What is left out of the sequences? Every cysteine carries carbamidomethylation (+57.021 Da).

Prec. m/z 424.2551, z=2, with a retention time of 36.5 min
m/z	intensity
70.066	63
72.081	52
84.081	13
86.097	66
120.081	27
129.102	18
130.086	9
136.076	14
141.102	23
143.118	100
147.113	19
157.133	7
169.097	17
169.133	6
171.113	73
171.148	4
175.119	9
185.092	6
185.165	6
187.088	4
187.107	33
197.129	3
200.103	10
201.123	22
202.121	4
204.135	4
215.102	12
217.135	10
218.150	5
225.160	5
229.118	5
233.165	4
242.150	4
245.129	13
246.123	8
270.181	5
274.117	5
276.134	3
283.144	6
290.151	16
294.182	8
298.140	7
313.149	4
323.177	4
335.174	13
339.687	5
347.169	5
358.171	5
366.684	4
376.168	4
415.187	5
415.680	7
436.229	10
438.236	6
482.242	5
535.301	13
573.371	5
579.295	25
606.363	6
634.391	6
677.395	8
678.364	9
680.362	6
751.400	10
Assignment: GLAGFALAK
Estimated confidence: 95%
Alternatives: -
PTMs: none | Molecular formula: C40H66N10O10 | Calculated monoisotopic mass: 846.4963 Da | Precursor mass error: -0.8 ppm | Matched intensity: 42% | Protein: Small ribosomal subunit protein uS5m (PSYICH_LOCUS11349, A0A9P0D5F2) | Measured neutral mass: 846.496 Da | Order not fixed by the main ion series: G1-L2, G4-L7
Peak annotations: 147.113 = y1 +K, 218.150 = y2 +A, 606.363 = y6, 677.395 = y7 +A, 171.113 = b2 +GL, 242.150 = b3 +A, 129.102 = y1-18, 130.086 = y1-17, 201.123 = y2-17, 143.118 = a2, 276.134 = internal AGF, 347.169 = internal AGFA, 84.081 = K-17 immonium, 86.097 = L/I immonium, 120.081 = F immonium

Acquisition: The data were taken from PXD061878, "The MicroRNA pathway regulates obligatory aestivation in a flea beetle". The specimen is from Psylliodes chrysocephalus. Recorded for this sample: material: whole body, adult females (pool of 4). Proteins were proteolysed with trypsin. The peptide ions were fragmented by HCD; the mass spectrometer was Q Exactive.